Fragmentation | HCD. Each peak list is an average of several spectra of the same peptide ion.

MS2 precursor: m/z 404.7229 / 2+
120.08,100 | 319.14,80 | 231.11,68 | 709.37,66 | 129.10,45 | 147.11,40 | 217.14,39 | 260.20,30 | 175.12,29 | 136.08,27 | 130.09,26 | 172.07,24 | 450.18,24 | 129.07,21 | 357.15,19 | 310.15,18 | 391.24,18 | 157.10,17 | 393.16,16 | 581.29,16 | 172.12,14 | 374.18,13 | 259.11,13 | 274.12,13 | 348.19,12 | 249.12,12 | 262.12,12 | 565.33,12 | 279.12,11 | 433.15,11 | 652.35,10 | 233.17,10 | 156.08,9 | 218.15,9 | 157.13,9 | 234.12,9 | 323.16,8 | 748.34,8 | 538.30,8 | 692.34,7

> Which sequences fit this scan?
VGNFMIK 99%

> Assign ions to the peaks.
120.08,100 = immonium F | 319.14,80 = int(GNF) | 231.11,68 = ? | 709.37,66 = y6 | 129.10,45 = a2 | 147.11,40 = y1 | 217.14,39 = ? | 260.20,30 = y2 | 175.12,29 = ? | 136.08,27 = ? | 130.09,26 = y1-NH3 | 172.07,24 = ? | 450.18,24 = int(GNFM) | 129.07,21 = ? | 357.15,19 = ? | 310.15,18 = ? | 391.24,18 = y3 | 157.10,17 = b2 | 393.16,16 = int(NFM) | 581.29,16 = ? | 172.12,14 = ? | 374.18,13 = ? | 259.11,13 = ? | 274.12,13 = ? | 348.19,12 = ? | 249.12,12 = ? | 262.12,12 = ? | 565.33,12 = ? | 279.12,11 = ? | 433.15,11 = ? | 652.35,10 = y5 | 233.17,10 = ? | 156.08,9 = ? | 218.15,9 = ? | 157.13,9 = ? | 234.12,9 = ? | 323.16,8 = ? | 748.34,8 = ? | 538.30,8 = y4 | 692.34,7 = y6-NH3

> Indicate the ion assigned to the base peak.
The identity of the m/z 120.08 peak is immonium F: the immonium ion of phenylalanine.